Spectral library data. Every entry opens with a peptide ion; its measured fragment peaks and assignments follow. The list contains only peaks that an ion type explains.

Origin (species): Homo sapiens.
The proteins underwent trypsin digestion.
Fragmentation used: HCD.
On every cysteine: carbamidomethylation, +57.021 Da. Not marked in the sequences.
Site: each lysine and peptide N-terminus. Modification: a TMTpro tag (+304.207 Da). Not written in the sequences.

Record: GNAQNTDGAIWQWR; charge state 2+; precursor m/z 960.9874
<peaks>
112.087   4 <imm R-17>,
158.092   11 <y1-17>,
159.091   23 <imm W>,
175.119   31 <y1>,
305.215   7 <whole tag>,
315.145   9 <internal-WQ>,
344.172   10 <y2-17>,
361.198   11 <y2>,
362.237   10 <b1>,
428.228   4 <internal-IWQ>,
448.285   4 <a2>,
472.229   4 <y3-17>,
476.280   17 <b2>,
489.256   8 <y3>,
519.321   8 <a3>,
547.316   15 <b3>,
647.379   4 <a4>,
658.308   5 <y4-17>,
675.329   6 <y4>,
675.379   10 <b4>,
789.419   13 <b5>,
899.459   4 <y7-17>,
916.477   100 <y7>,
952.480   4 <p-17^2>,
1005.493   12 <b7>,
1014.486   4 <y8-17>,
1031.504   6 <y8>,
1062.516   5 <b8>,
1063.514   5 <b8+i>,
1116.528   4 <b9-17>,
1132.552   5 <y9>,
1133.551   21 <b9>,
1229.593   4 <b10-17>
</peaks>
Reliability: 99%

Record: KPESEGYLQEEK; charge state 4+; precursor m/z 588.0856
<peaks>
136.076   60 <imm Y>,
240.098   3 <internal-QE-18>,
242.150   6 <internal-LQ>,
258.108   4 <internal-QE>,
281.681   6 <y2-18^2>,
305.216   9 <whole tag>,
369.264   19 <b1^2>,
410.231   9 <y4-18^2>,
451.322   39 <y1>,
482.312   13 <b3^2>,
516.822   5 <b4-18^2>,
525.827   9 <b4^2>,
562.353   8 <y2-18>,
580.363   28 <y2>,
590.350   20 <b5^2>,
609.854   4 <b6-18^2>,
618.859   100 <b6^2>,
691.394   8 <y3-18>,
700.391   69 <b7^2>,
709.407   30 <y3>,
737.520   6 <b1>,
756.934   11 <b8^2>,
819.455   3 <y4-18>,
820.440   14 <y4-17>,
837.466   8 <y4>
</peaks>
Reliability: 99%

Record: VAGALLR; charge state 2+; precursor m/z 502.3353
<peaks>
112.087   7 <imm R-17>,
158.092   16 <y1-17>,
175.119   100 <y1>,
200.103   6 <internal-AGA>,
242.150   7 <internal-GAL>,
271.177   21 <y2-17>,
288.204   6 <y2>,
305.216   9 <whole tag>,
313.187   11 <internal-AGAL>,
355.234   3 <internal-GALL>,
376.289   9 <a1>,
384.261   7 <y3-17>,
401.286   3 <y3>,
404.285   18 <b1>,
472.324   3 <y4>,
475.322   9 <b2>,
529.345   6 <y5>,
532.343   20 <b3>,
575.386   10 <a4>,
583.354   5 <y6-17>,
600.382   19 <y6>,
603.380   64 <b4>,
688.469   6 <a5>,
716.463   42 <b5>
</peaks>
Reliability: 99%